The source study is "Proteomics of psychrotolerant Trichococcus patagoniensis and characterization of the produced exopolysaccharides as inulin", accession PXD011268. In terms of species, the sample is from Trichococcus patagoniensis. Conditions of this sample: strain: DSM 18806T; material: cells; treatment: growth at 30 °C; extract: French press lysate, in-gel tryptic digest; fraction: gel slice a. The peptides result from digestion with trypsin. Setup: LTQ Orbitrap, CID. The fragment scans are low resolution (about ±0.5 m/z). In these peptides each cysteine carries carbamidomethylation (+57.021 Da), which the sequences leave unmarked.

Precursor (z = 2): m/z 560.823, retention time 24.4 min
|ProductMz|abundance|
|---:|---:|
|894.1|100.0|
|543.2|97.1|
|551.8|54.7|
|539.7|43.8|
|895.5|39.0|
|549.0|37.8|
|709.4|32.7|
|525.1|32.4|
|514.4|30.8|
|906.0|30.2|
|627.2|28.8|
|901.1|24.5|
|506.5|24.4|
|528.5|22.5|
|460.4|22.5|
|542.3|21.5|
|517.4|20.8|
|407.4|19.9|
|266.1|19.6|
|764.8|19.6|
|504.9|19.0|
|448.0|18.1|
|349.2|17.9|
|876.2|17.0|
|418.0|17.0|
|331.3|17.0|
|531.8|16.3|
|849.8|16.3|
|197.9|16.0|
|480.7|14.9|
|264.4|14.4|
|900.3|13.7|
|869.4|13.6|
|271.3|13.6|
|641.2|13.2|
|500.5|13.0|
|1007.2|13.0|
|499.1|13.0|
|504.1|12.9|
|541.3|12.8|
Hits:
#1 ILGQSAAYLGK | 0.98
Modified residues: none
Formula: C51H85N13O15
Theoretical neutral mass: 1119.6288 Da
Precursor neutral mass: 1119.631 Da
Order taken from the database: G3-Q4, Y8-K11
Peak annotations: b3-H2O (266.1) | y9++ (448.0) | b5 (499.1) | prec-H2O++ (551.8) | b7 (641.2) | y7 (709.4)